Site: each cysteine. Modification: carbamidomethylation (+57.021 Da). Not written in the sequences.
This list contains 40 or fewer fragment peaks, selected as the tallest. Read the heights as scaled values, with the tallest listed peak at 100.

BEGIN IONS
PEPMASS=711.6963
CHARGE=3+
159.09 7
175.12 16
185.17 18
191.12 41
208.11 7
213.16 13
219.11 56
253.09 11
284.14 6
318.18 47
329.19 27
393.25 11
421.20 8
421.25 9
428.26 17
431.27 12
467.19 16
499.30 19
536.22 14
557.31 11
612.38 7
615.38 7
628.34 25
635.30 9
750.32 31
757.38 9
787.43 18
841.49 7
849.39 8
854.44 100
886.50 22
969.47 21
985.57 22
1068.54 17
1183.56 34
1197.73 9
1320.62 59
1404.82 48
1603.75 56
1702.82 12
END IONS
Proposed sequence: AFVLVPWHDVDPEAEVPGR 0.99
Molecular formula: C99H145N25O28
Precursor mass error: -0.9 ppm
Residues the ladder does not order: A1-F2, P6-W7, P17-G18
Ion assignments:
y1	175.12
y3	329.19
y4	428.26
y5	557.31
y6	628.34
y7	757.38
y8	854.44
y9	969.47
y10	1068.54
y11	1183.56
y12	1320.62
y14	1603.75
y15	1702.82
b2	219.11
b3	318.18
b4	431.27
a2	191.12
internal VL-CO	185.17
internal VL	213.16
internal HD	253.09
internal PW	284.14
internal PWH	421.20
internal HDVD	467.19
internal PWHD	536.22
internal PWHDV	635.30
internal PWHDVD	750.32
imm(W)	159.09

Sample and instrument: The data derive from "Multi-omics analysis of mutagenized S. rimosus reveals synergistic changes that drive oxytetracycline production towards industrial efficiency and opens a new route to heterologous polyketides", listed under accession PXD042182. Sample organism: Streptomyces rimosus subsp. rimosus. Sample details: material: cells. Digestion of the proteins employed trypsin. Tandem mass spectra were obtained on Q Exactive HF. Peaks come from MaxQuant's processed lists, in which most multiply charged fragments are given as 1+.